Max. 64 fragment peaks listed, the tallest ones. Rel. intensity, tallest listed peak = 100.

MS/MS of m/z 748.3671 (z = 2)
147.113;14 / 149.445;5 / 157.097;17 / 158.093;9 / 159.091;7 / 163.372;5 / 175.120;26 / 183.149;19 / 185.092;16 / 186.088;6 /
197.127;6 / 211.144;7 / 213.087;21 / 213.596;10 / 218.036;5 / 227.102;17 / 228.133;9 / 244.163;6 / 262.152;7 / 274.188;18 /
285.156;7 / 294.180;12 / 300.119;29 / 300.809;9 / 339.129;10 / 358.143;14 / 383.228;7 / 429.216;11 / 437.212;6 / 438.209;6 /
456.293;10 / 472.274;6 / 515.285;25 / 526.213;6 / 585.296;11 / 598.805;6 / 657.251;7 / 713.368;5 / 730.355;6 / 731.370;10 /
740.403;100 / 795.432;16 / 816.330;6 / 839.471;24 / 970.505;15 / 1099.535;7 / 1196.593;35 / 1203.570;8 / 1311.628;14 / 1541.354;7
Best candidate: SPDPEMVPQGSPVR (0.99)
Elemental formula: C63H102N18O22S
Calculated monoisotopic mass: 1494.7137 Da
Precursor error: +4.0 ppm
Intensity explained: 63%
Bonds covered: 9 of 13
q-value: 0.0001
Assignments: [(157.097, "a2"), (158.093, "y1-NH3"), (175.120, "y1"), (185.092, "b2"), (186.088, "int. QG"), (197.127, "int. VP"), (213.087, "int. PD"), (227.102, "int. PE"), (274.188, "y2"), (300.119, "b3"), (358.143, "int. PEM"), (515.285, "y5"), (526.213, "b5"), (598.805, "y11^2"), (657.251, "b6"), (740.403, "y7"), (839.471, "y8"), (970.505, "y9"), (1099.535, "y10"), (1196.593, "y11"), (1311.628, "y12")]

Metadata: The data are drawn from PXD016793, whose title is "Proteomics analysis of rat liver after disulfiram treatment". The sample was sourced from Rattus norvegicus. Conditions of this sample: strain: Sprague-Dawley; material: liver; treatment: disulfiram; dose: 100 mg/kg body weight; medium: standard diet; time: 12 weeks. Digested with trypsin. Mass spectrometer: Q Exactive. Fragmentation method: HCD.